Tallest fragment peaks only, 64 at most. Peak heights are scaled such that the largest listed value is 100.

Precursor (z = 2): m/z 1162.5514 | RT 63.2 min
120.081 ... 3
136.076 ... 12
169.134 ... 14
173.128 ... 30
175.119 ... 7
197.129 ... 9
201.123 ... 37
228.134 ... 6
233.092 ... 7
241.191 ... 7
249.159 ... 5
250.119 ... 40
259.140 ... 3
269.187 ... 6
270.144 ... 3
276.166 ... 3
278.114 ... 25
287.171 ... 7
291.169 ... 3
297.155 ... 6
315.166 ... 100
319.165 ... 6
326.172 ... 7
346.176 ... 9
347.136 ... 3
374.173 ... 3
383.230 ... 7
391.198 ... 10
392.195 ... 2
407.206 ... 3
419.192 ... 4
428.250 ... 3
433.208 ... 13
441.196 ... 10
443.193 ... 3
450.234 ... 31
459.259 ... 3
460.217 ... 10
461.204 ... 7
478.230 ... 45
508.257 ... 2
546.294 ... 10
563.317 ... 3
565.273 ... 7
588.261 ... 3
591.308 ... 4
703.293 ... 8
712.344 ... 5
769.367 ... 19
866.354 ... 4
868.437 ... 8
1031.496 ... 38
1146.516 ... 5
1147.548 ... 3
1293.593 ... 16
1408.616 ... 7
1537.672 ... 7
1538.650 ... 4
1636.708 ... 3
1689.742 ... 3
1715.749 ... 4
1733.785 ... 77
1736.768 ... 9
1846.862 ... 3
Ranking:
1) SLNYIPVEDFDYVGFGTMTR | almost certain, 99%
Matched intensity: 84%
Neutral mass: 2323.088 Da
Labelled peaks:
y1: 175.119
y2: 276.166
y3: 407.206
y4: 508.257
y5: 565.273
y6: 712.344
y7: 769.367
y8: 868.437
y10: 1146.516
y12: 1408.616
y13: 1537.672
y14: 1636.708
y15: 1733.785
y16: 1846.862
b2: 201.123
b3: 315.166
b4: 478.230
b5: 591.308
b9: 1031.496
b11: 1293.593
y2-NH3: 259.140
y15-H2O: 1715.749
b3-H2O: 297.155
b4-H2O: 460.217
b4-NH3: 461.204
a2: 173.128
a3: 287.171
a4: 450.234
a5: 563.317
internal PV-CO: 169.134
internal PV: 197.129
internal LN: 228.134
internal NY-CO: 250.119
internal NY: 278.114
internal PVE: 326.172
internal LNY: 391.198
internal PVED: 441.196
internal PVEDFD: 703.293
imm(F): 120.081
imm(Y): 136.076

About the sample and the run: Digestion: trypsin. Tandem mass spectra were obtained on Q Exactive HF.